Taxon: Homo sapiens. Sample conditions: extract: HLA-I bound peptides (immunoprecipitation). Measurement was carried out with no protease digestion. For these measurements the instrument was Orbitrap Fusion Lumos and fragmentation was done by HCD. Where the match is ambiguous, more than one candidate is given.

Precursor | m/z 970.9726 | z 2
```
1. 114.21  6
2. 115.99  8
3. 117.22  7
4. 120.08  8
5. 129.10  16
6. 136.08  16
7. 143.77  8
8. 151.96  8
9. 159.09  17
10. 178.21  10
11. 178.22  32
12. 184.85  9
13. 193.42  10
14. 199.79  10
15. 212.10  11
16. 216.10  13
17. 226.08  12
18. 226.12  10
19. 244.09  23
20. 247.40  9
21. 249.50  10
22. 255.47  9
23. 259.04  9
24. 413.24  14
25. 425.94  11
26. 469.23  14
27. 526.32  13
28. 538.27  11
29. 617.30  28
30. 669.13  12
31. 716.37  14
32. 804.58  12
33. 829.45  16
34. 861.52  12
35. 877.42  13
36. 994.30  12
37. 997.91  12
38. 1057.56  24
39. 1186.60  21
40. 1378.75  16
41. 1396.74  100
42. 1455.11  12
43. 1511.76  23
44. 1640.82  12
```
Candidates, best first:
#1 NEWDPLEEVIVGRAENA (almost certain)
Modifications: none | Formula: C84H129N23O30 | Mass error: +1.6 ppm | Intensity explained: 48% | Cleavages seen: 8 of 16 | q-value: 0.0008 | Protein: Glycine amidinotransferase, mitochondrial (GATM, P50440) | Taxon: Homo sapiens
Peaks accounted for:
1396.74: y13+
617.30: y6+
1057.56: y10+
244.09: b2+
1511.76: y14+
1186.60: y11+
159.09: Imm-W
829.45: y8+
1378.75: y13-H2O+
716.37: y7+
469.23: internal-PLEE
216.10: a2+
226.08: b2-H2O+